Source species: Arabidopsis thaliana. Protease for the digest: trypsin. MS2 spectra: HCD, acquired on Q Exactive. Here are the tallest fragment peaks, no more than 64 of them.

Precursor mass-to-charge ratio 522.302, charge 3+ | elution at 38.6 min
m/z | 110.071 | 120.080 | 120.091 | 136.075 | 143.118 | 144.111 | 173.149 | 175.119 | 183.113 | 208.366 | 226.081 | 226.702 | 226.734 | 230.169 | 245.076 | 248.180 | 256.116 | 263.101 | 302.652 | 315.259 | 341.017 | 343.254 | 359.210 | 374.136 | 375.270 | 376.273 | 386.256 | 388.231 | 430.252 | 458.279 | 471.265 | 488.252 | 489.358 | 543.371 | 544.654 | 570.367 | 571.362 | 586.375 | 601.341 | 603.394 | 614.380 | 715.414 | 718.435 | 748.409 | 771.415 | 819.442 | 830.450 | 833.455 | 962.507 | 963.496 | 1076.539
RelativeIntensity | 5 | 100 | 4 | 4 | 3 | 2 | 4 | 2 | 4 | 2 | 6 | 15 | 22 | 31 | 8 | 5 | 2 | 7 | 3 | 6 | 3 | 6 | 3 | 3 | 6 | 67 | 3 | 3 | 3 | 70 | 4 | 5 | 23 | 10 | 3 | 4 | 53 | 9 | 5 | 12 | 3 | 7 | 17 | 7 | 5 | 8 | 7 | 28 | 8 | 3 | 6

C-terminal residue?
It is lysine (K).

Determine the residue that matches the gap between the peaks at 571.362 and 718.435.
The two peaks differ by 147.073; this matches phenylalanine (F), residue mass 147.068.

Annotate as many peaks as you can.
y1 +K(tmt) 376.273, y2 +L 489.358, y3 +N 603.394, b1 +(tmt)-I 343.254, b2 +D 458.279, b3 +I 571.362, b4 +F 718.435, b5 +D 833.455, b6 +E 962.507, b7 +N 1076.539, y3-NH3 586.375, y4-NH3 715.414, y5-NH3 830.450, a1 315.259, a3 543.371, internal DE 245.076, internal FD 263.101, F immonium 120.080, cleaved tag 230.169, b6 isotope 963.496

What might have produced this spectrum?
1. (tmt)-IDIFDENLK(tmt) [99%]